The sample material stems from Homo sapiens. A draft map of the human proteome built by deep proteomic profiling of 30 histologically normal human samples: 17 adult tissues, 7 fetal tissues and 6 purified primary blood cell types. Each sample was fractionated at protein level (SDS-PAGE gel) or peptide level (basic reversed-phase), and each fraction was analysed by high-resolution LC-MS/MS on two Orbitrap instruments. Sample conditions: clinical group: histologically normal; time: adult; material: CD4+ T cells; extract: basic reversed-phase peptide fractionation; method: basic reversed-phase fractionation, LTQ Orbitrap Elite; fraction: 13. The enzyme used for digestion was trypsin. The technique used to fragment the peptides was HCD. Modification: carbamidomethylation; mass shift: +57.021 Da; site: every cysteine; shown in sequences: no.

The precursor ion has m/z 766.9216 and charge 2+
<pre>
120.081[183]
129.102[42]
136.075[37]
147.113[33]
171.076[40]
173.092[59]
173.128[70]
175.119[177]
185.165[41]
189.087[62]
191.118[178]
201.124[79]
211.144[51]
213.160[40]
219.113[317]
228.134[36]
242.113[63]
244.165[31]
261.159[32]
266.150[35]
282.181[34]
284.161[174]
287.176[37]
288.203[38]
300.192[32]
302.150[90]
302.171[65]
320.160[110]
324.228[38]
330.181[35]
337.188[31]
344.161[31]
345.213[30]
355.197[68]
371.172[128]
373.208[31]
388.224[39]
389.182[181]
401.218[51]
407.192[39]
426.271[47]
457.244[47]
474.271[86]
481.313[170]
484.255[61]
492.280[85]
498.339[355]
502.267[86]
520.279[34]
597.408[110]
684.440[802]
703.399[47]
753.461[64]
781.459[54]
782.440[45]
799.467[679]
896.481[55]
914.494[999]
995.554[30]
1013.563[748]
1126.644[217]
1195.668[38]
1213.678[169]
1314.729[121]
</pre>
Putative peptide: FATSLVDN[Deamidated]SVPLLR - near certain
Chemical formula: C69H113N17O22
Calculated monoisotopic mass: 1531.8246 Da
Error: +2.6 ppm
Cleavages seen: 11 of 13
Organism: Homo sapiens
Annotation: y8 (914.494) | y6 (684.440) | y9 (1013.563) | y7 (799.467) | y4 (498.339) | b2 (219.113) | y10 (1126.644) | imm(F) (120.081) | b4-H2O (389.182) | a2 (191.118) | y1 (175.119) | int SVP (284.161) | y4-NH3 (481.313) | y11 (1213.678) | y12 (1314.729) | b3 (320.160) | y5 (597.408) | b3-H2O (302.150) | b5-H2O (502.267) | a5 (492.280) | int SL (201.124) | int SL-CO (173.128) | int TSL (302.171) | int TS (189.087) | int AT (173.092) | y8-H2O (896.481) | y7-H2O (781.459) | int PL (211.144) | y7-NH3 (782.440) | int LV-CO (185.165) | int TS-H2O (171.076) | int LV (213.160) | b4 (407.192) | y11-H2O (1195.668) | y2 (288.203) | int PLL (324.228) | int SVP-H2O (266.150) | int SLV-H2O (282.181) | b5 (520.279) | int SLV (300.192) | int ATSL (373.208) | y9-H2O (995.554)